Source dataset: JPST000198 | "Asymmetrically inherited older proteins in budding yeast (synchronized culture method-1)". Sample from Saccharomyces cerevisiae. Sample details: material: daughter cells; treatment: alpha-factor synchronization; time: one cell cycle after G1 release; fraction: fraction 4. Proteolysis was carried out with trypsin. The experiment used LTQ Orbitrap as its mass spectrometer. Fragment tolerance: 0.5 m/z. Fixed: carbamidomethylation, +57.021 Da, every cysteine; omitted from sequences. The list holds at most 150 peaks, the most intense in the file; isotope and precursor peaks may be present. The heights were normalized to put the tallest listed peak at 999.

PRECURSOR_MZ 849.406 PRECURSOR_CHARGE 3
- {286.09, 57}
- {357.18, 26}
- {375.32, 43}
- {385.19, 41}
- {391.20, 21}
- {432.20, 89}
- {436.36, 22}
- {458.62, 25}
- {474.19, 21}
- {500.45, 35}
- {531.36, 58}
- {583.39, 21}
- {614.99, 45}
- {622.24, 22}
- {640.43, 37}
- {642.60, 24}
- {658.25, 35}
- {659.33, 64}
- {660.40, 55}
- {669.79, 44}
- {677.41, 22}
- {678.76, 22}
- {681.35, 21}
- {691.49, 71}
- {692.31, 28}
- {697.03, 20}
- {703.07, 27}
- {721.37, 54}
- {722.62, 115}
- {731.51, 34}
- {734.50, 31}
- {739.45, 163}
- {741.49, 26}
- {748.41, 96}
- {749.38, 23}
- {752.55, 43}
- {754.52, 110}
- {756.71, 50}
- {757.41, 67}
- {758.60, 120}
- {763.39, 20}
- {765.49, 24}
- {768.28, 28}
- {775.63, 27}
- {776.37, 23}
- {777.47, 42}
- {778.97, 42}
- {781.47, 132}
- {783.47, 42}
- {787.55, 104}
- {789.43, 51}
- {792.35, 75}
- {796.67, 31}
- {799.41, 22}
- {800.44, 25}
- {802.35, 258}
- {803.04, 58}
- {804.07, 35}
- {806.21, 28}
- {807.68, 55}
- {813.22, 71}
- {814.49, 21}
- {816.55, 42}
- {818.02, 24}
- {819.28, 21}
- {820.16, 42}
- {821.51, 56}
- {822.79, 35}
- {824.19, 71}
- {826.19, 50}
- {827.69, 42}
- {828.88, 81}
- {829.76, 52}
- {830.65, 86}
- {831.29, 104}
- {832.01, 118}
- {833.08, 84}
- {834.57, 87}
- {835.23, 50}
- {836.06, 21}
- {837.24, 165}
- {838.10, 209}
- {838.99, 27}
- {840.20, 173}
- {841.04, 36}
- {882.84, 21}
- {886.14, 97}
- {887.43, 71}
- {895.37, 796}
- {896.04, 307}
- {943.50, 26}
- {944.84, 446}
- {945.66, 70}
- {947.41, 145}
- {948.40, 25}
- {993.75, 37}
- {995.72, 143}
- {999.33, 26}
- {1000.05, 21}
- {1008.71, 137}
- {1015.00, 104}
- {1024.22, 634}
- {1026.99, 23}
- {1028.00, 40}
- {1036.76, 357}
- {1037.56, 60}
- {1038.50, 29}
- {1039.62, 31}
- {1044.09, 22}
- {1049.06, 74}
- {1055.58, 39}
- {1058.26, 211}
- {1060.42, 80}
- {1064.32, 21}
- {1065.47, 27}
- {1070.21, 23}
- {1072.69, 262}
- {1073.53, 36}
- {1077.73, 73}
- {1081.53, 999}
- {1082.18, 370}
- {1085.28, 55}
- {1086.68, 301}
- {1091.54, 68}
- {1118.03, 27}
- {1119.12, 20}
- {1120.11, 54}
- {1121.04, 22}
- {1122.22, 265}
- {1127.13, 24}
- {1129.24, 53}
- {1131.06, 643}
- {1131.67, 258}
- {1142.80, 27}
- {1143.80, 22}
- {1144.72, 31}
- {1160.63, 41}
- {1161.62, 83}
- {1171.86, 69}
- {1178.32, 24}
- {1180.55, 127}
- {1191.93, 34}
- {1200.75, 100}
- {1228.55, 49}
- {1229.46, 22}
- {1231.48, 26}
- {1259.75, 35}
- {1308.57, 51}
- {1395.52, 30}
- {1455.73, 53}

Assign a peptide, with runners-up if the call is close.
GEVVDGTVVSCSQHGFEVQVGPMK (secure, 99%)

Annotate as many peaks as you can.
* 286.09 = b3
* 375.32 = y3
* 385.19 = b4
* 432.20 = y4
* 531.36 = y5
* 659.33 = y6
* 722.62 = y13 2+
* 739.45 = b8-H2O
* 754.52 = y21 3+
* 757.41 = b8
* 758.60 = y7
* 787.55 = y22 3+
* 802.35 = y14 2+
* 830.65 = b16 2+ or y23 3+
* 886.14 = b17-H2O 2+
* 887.43 = y8
* 895.37 = y16 2+ or b17 2+
* 943.50 = b10
* 944.84 = y17 2+ or b18 2+
* 995.72 = y18 2+
* 1008.71 = b19 2+
* 1015.00 = y19-H2O 2+
* 1024.22 = y19 2+
* 1058.26 = b20 2+
* 1072.69 = y20-H2O 2+
* 1081.53 = y20 2+
* 1086.68 = b21 2+
* 1091.54 = y10
* 1122.22 = y21-H2O 2+
* 1131.06 = y21 2+
* 1180.55 = y22 2+
* 1200.75 = b23 2+
* 1228.55 = y11
* 1229.46 = y11 13C
* 1455.73 = b14

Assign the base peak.
The signal at m/z 1081.53 corresponds to y20 2+, namely the last 20 residues (DGTVVSCSQHGFEVQVGPMK), charge 2+.